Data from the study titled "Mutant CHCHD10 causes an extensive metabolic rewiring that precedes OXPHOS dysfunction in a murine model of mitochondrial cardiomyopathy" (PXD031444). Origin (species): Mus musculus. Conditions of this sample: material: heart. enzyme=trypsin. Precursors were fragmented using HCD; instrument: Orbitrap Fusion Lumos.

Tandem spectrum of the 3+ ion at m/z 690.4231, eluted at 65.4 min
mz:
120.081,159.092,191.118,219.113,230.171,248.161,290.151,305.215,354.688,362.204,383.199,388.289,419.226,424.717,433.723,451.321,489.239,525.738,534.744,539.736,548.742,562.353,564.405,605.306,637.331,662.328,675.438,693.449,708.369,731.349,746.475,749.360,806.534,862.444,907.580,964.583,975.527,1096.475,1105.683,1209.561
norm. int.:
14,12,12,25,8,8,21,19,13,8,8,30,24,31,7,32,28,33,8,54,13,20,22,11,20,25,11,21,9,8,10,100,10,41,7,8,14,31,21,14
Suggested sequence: FAALEK[TMTpro]PTTLELK[TMTpro]
Confidence in the match: 99%
Modified residues: a TMTpro tag on K6 and a TMTpro tag on K13 | Chemical formula: C84[13C]14H163N17[15N]4O26 | Matched intensity: 29% | Backbone bonds with an ion: 8 of 12 | Protein: Spectrin beta chain, erythrocytic (Sptb, P15508) | Position in protein: 2056-2068 | Residues whose order the peaks leave open: F1-A2, L4-K6, P7-T8
Fragment assignments: y1 +K[TMTpro] at 451.321 | y2 +L at 564.405 | y3 +E at 693.449 | y4 +L at 806.534 | y5 +T at 907.580 | y7 +PT at 1105.683 | b2 +FA at 219.113 | b3 +A at 290.151 | b6 +LEK[TMTpro] at 964.583 | y3-H2O at 675.438 | a2 at 191.118 | int ALEK[TMTpro] at 746.475 | F immonium at 120.081 | tag ion at 305.215